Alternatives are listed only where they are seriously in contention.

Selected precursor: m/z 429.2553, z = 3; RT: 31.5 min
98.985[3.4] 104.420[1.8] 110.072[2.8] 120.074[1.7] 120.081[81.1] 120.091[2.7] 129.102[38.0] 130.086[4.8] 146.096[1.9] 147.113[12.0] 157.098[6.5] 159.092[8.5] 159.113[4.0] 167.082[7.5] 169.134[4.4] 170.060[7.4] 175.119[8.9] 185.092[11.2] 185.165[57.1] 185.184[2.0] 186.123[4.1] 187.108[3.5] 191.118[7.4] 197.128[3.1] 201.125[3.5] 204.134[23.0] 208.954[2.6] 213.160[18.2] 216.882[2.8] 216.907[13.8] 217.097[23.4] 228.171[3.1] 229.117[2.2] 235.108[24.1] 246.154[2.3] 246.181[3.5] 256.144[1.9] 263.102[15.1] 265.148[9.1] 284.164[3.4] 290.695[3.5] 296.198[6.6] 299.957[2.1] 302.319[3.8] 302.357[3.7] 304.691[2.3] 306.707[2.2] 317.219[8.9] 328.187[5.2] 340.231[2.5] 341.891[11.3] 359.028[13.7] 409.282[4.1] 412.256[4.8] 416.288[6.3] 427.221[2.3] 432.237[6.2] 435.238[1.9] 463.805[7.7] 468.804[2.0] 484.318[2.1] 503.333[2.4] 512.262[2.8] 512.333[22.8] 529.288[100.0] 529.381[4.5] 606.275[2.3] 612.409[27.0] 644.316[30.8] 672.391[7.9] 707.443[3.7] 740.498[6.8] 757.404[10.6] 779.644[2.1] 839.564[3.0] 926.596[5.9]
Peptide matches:
  FDPSVKPVVLGK (firm, 99%)
PTMs: none | Calculated mass: 1284.7442 Da | Intensity explained: 43% | Order taken from the database: F1-D2, P7-V8
Assignments: 147.113 [y1] | 204.134 [y2] | 317.219 [y3] | 159.113 [y3++] | 416.288 [y4] | 612.409 [y6] | 306.707 [y6++] | 740.498 [y7] | 839.564 [y8] | 926.596 [y9] | 463.805 [y9++] | 512.333 [y10++] | 341.891 [y10+++] | 263.102 [b2] | 129.102 [y1-H2O] | 130.086 [y1-NH3] | 186.123 [y2-H2O] | 187.108 [y2-NH3] | 503.333 [y10-H2O++] | 427.221 [b8-NH3++] | 235.108 [a2] | 296.198 [int. PVV] | 409.282 [int. PVVL] | 412.256 [int. PSVK] | 120.081 [F immonium]
Further peaks fit a co-eluting peptide: VLDPWAR/2 at m/z 428.74, with 175.119 [y1] | 213.160 [b2] | 246.154 [y2] | 328.187 [b3] | 432.237 [y3] | 529.288 [y4] | 644.316 [y5] | 757.404 [y6]

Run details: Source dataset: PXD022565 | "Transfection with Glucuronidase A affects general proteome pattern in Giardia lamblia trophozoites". Sample from Giardia duodenalis assemblage B. Experimental condition: strain: WBC6; material: trophozoites; genotype: wild type (untransfected); medium: modified TYI-S-33. Proteolytic enzyme: trypsin. The measurements used Q Exactive HF as the mass spectrometer and HCD for fragmentation.